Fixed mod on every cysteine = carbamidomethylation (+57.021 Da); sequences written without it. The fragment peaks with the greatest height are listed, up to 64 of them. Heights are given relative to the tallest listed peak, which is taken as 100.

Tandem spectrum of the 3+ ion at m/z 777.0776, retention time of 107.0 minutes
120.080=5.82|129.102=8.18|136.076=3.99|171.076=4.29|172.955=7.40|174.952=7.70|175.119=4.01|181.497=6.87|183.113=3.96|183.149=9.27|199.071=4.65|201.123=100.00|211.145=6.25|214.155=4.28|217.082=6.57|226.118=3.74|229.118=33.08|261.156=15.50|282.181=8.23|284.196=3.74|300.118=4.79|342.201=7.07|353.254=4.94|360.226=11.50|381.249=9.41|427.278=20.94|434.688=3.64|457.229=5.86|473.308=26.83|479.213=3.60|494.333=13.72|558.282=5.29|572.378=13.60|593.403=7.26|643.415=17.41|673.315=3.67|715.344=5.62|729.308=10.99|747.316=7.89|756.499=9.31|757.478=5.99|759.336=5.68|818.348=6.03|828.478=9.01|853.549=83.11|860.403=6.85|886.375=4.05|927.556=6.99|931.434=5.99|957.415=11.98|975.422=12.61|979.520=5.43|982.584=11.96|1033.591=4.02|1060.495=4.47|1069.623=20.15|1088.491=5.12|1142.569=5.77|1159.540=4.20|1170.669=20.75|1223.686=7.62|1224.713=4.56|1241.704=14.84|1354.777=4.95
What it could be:
- DILDTDGSSALATSEPLAVLVNK: very strong, 99%
Mass error: +2.1 ppm; Bonds covered: 17 of 22; Protein match: C-terminal processing peptidase (KIW84_063777, A0A9D4WAS5); Position in protein: 402-424; Protein's organism: Pisum sativum; Neutral mass: 2328.211 Da; Residues whose order the peaks leave open: D1-I2, G7-A10, N22-K23
Matched peaks:
120.080=5.82 n/a|129.102=8.18 y1-H2O|136.076=3.99 n/a|171.076=4.29 n/a|172.955=7.40 n/a|174.952=7.70 n/a|175.119=4.01 n/a|181.497=6.87 n/a|183.113=3.96 n/a|183.149=9.27 int PL-CO|199.071=4.65 int DT-H2O|201.123=100.00 a2|211.145=6.25 int PL|214.155=4.28 n/a|217.082=6.57 int DT|226.118=3.74 n/a|229.118=33.08 b2|261.156=15.50 y2|282.181=8.23 int PLA|284.196=3.74 int LAV|300.118=4.79 n/a|342.201=7.07 b3|353.254=4.94 n/a|360.226=11.50 y3|381.249=9.41 int PLAV|427.278=20.94 y8++|434.688=3.64 n/a|457.229=5.86 b4|473.308=26.83 y4|479.213=3.60 n/a|494.333=13.72 int PLAVL|558.282=5.29 b5|572.378=13.60 y5|593.403=7.26 int PLAVLV|643.415=17.41 y6|673.315=3.67 b6|715.344=5.62 n/a|729.308=10.99 n/a|747.316=7.89 n/a|756.499=9.31 y7|757.478=5.99 n/a|759.336=5.68 n/a|818.348=6.03 n/a|828.478=9.01 n/a|853.549=83.11 y8|860.403=6.85 n/a|886.375=4.05 b9-H2O|927.556=6.99 n/a|931.434=5.99 n/a|957.415=11.98 b10-H2O|975.422=12.61 b10|979.520=5.43 n/a|982.584=11.96 y9|1033.591=4.02 n/a|1060.495=4.47 n/a|1069.623=20.15 y10|1088.491=5.12 b11|1142.569=5.77 n/a|1159.540=4.20 b12|1170.669=20.75 y11|1223.686=7.62 y12-H2O|1224.713=4.56 n/a|1241.704=14.84 y12|1354.777=4.95 y13

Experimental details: The biological source of the sample is Lathyrus oleraceus. The sample: material: chloroplast membrane fraction; extract: sucrose gradient membrane fraction, in-gel tryptic digest. Digestion was done with trypsin. Instrument = Orbitrap Eclipse.